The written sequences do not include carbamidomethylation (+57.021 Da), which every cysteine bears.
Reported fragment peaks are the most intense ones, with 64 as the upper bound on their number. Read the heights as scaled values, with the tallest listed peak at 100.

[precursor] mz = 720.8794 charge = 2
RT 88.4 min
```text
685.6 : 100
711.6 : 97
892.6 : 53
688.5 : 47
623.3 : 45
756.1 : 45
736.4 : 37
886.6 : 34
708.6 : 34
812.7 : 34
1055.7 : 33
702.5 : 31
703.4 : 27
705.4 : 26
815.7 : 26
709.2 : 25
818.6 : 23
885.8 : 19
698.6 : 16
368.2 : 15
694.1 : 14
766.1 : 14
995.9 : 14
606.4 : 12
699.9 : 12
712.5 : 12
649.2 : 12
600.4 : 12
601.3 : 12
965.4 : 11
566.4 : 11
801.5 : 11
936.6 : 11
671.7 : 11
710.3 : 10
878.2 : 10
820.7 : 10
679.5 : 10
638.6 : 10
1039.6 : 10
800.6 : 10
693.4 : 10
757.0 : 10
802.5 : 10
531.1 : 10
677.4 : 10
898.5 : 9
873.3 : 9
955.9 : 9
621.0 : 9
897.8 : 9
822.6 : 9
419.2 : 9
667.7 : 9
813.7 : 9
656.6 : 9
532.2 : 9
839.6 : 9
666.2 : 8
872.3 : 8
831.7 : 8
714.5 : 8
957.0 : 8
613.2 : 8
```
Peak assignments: none
Sequences that fit: no confident match
Measured neutral mass: 1439.744 Da

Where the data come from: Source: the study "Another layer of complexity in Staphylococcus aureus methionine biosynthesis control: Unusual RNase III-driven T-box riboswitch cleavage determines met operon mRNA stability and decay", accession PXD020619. Sampled organism(s): Staphylococcus aureus subsp. aureus str. Newman. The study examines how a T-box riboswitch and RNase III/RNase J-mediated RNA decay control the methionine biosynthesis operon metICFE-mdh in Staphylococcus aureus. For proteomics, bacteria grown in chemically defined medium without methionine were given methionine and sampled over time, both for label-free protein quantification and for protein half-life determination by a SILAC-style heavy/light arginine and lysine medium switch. Conditions of this sample: strain: Newman; material: cells; medium: chemically defined medium without methionine; treatment: methionine addition after methionine deprivation; dose: 10 mM methionine; time: 60 min after methionine addition; method: Orbitrap Elite, label-free. The peptides result from digestion with trypsin. Acquired with CID fragmentation. Expect fragment mass errors of up to 0.5 m/z.